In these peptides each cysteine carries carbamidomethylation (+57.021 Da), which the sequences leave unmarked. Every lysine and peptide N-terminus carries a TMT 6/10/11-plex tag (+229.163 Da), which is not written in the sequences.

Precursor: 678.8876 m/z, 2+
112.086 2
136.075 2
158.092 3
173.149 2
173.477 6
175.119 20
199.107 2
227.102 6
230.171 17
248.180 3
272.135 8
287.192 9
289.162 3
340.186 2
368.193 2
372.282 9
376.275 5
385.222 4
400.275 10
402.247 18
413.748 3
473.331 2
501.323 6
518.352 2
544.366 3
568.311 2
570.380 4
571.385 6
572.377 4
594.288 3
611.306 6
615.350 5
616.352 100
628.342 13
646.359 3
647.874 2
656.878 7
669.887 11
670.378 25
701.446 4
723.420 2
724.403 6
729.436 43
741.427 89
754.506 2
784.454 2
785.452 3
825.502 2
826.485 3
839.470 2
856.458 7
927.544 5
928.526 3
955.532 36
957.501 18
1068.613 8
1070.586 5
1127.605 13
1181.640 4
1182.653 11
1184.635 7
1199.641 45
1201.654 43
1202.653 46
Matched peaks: 175.119 y1, 289.162 y2, 402.247 y3, 628.342 y5, 741.427 y6, 856.458 y7, 957.501 y8, 1070.586 y9, 287.192 b1, 400.275 b2, 501.323 b3, 616.352 b4, 729.436 b5, 826.485 b6, 955.532 b7, 1068.613 b8, 1182.653 b9, 158.092 y1-NH3, 272.135 y2-NH3, 385.222 y3-NH3, 723.420 y6-H2O, 724.403 y6-NH3, 372.282 a2, 473.331 a3, 701.446 a5, 669.887 prec-H2O++, 670.378 prec-NH3++, 199.107 internal-PE-CO, 227.102 internal-PE, 340.186 internal-LPE, 112.086 imm R-NH3, 230.171 whole tag
Candidates, best first:
#1 GITDLPELNR - secure
Modified residues: only the fixed ones
Precursor error: -0.4 ppm
Share of listed intensity explained: 67%
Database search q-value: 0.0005
Taxon: Chlamydomonas reinhardtii
Observed mass: 1355.761 Da
Order not shown by the fragments: none

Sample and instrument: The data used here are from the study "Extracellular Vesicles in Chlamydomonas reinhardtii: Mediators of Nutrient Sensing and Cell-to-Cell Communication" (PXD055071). The sample material stems from Chlamydomonas reinhardtii. Sample details: material: extracellular vesicles from culture medium. The digest was prepared with trypsin. Instrument used: Orbitrap Fusion. Fragmentation used: HCD.